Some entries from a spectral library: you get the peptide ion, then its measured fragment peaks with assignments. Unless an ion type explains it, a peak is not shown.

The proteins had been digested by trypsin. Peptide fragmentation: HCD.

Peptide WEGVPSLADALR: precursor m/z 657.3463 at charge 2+
[
1127.602|55 <y11>
1109.592|10 <y11-H2O>
998.560|247 <y10>
941.538|18 <y9>
842.471|1000 <y8>
825.451|16 <y8-NH3>
824.460|23 <y8-H2O>
745.419|35 <y7>
545.304|25 <y5>
472.218|40 <b4>
444.224|117 <a4>
421.740|50 <y8++>
373.150|254 <b3>
359.240|53 <y3>
316.129|173 <b2>
288.134|60 <a2>
286.139|22 <internal EGV>
201.123|13 <internal SL>
197.128|11 <internal VP>
185.092|26 <internal PS>
175.119|66 <y1>
159.091|103 <imm. W>
]
Posterior probability: 99%

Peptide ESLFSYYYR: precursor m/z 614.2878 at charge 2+
[
1011.492|160 <y7>
898.408|793 <y6>
751.340|1000 <y5>
664.308|340 <y4>
501.245|168 <y3>
338.182|80 <y2>
321.155|49 <y2-NH3>
312.155|184 <b3-H2O>
217.082|115 <b2>
199.071|159 <b2-H2O>
189.087|71 <a2>
175.119|173 <y1>
136.076|80 <imm. Y>
120.081|400 <imm. F>
]
Posterior probability: 99%

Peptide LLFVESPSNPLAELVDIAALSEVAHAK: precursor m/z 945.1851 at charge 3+
[
1847.021|360 <y18>
1636.885|350 <y16>
1565.849|408 <y15>
1436.807|425 <y14>
1397.730|133 <b13>
1323.723|668 <y13>
1304.182|65 <y25++>
1230.649|105 <y24++>
1224.656|1000 <y12>
1197.648|64 <b11>
1181.618|282 <y23++ 13C>
1181.117|179 <y23++>
1172.113|65 <y23-H2O++>
1116.595|441 <y22++>
1109.629|333 <y11>
1107.585|62 <y22-H2O++>
1073.079|664 <y21++>
996.546|912 <y10>
987.514|167 <b9>
981.036|103 <y19++>
969.508|62 <b9-H2O>
925.509|712 <y9>
924.016|303 <y18++>
854.472|392 <y8>
741.388|500 <y7>
689.386|98 <b6>
671.377|68 <b6-H2O>
654.356|152 <y6>
602.354|132 <b5>
580.308|112 <internal PSNPLA>
574.359|65 <a5>
525.313|141 <y5>
524.308|103 <internal PLAEL>
489.270|157 <internal LFVE>
473.312|163 <b4>
463.218|80 <internal FVES>
445.317|144 <a4>
426.245|184 <y4>
411.224|141 <internal PLAE>
386.167|62 <internal SPSN>
376.186|174 <internal FVE>
374.243|751 <b3>
360.228|105 <internal LFV>
355.209|204 <y3>
328.186|59 <internal LVD>
299.135|147 <internal PSN>
282.181|80 <internal PLA>
281.124|71 <internal PSN-H2O>
261.159|138 <internal LF>
247.144|223 <internal FV>
243.134|59 <internal EL>
229.118|87 <internal VE>
227.175|875 <b2>
219.149|364 <internal FV-CO>
218.150|73 <y2>
215.139|70 <internal EL-CO>
211.144|69 <internal PL>
201.123|61 <y2-NH3>
201.087|74 <internal AE>
200.139|91 <y2-H2O>
199.180|523 <a2>
183.149|82 <internal PL-CO>
]
Posterior probability: 99%

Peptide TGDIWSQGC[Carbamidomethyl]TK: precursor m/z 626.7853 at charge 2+
[
1151.513|57 <y10>
1094.492|108 <y9>
979.466|144 <y8>
866.381|1000 <y7>
848.373|65 <y7-H2O>
680.302|702 <y6>
593.271|96 <y5>
576.244|73 <y5-NH3>
575.258|26 <y5-H2O>
573.265|51 <b5>
545.272|29 <a5>
465.212|173 <y4>
408.191|79 <y3>
387.187|102 <b4>
359.192|186 <a4>
274.103|807 <b3>
256.093|32 <b3-H2O>
248.160|57 <y2>
230.150|22 <y2-H2O>
173.056|22 <internal GD>
159.091|83 <imm. W>
159.076|108 <b2>
147.113|39 <y1>
131.082|30 <a2>
129.102|75 <y1-H2O>
]
Posterior probability: 99%

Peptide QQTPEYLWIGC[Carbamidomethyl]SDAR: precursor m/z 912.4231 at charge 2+
[
1567.716|301 <y13>
1560.676|48 <b13-H2O>
1466.669|1000 <y12>
1448.665|23 <y12-H2O>
1369.617|72 <y11>
1240.575|273 <y10>
1141.566|22 <b9-H2O>
1077.513|373 <y9>
1029.469|34 <b8-NH3>
1028.484|21 <b8-H2O>
964.429|702 <y8>
903.416|482 <precursor-H2O++>
843.390|53 <b7-NH3>
842.403|37 <b7-H2O>
802.412|23 <internal PEYLWI>
784.363|25 <y13++>
778.351|387 <y7>
733.840|61 <y12++>
730.304|93 <b6-NH3>
729.320|29 <b6-H2O>
689.329|46 <internal PEYLW>
665.267|524 <y6>
608.246|44 <y5>
567.240|105 <b5-NH3>
566.256|20 <b5-H2O>
503.249|69 <internal PEYL>
448.215|36 <y4>
390.166|151 <internal PEY>
358.172|139 <b3>
341.145|95 <b3-NH3>
340.161|176 <b3-H2O>
328.150|29 <internal TPE>
310.139|22 <internal TPE-H2O>
257.124|174 <b2>
246.156|219 <y2>
240.098|185 <b2-NH3>
239.114|141 <b2-H2O>
229.129|20 <a2>
227.102|131 <internal PE>
199.107|38 <internal TP>
175.119|38 <y1>
]
Posterior probability: 99%